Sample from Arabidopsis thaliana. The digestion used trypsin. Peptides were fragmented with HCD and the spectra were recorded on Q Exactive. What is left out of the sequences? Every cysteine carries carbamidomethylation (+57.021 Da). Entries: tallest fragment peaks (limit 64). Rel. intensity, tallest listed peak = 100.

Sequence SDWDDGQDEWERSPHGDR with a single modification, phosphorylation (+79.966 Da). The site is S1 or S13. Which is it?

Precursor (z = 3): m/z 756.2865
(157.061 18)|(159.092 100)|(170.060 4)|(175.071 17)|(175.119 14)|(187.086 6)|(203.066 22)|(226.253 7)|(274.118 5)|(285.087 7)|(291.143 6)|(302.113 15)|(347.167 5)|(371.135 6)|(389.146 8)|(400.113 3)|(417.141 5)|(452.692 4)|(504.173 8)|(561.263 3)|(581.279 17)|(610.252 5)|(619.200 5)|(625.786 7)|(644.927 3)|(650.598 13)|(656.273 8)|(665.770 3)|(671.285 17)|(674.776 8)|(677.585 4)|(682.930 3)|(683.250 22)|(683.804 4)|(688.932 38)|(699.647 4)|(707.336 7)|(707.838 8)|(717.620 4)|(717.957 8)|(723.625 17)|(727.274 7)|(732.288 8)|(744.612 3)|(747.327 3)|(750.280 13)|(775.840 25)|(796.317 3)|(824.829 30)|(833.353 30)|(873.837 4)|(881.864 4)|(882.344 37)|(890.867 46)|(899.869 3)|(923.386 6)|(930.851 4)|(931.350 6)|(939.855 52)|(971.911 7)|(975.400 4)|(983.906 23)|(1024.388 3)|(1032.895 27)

The site of modification is S13; the peptide is SDWDDGQDEWERS[Phospho]PHGDR. ion(s): y13++ at 824.829, y14++ at 882.344 and y15++ at 939.855 | fits: S13 | does not fit: S1.

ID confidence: secure, 99%
Assignments: 175.119 [y1]; 347.167 [y3]; 581.279 [y5]; 291.143 [y5++]; 452.692 [y7++]; 610.252 [y9++]; 674.776 [y10++]; 732.288 [y11++]; 796.317 [y12++]; 824.829 [y13++]; 882.344 [y14++]; 939.855 [y15++]; 1032.895 [y16++]; 688.932 [y16+++]; 727.274 [y17+++]; 203.066 [b2]; 389.146 [b3]; 504.173 [b4]; 619.200 [b5]; 561.263 [y9-H3PO4++]; 625.786 [y10-H3PO4++]; 665.770 [y10-H2O++]; 747.327 [y12-H3PO4++]; 775.840 [y13-H3PO4++]; 833.353 [y14-H3PO4++]; 873.837 [y14-NH3++]; 890.867 [y15-H3PO4++]; 930.851 [y15-H2O++]; 931.350 [y15-NH3++]; 983.906 [y16-H3PO4++]; 1024.388 [y16-NH3++]; 371.135 [b3-H2O]; 175.071 [a2]; 723.625 [precursor-H3PO4+++]; 750.280 [precursor-H2O+++]; 274.118 [int(DW-CO)]; 302.113 [int(DW)]; 417.141 [int(DWD)]; 159.092 [immonium W]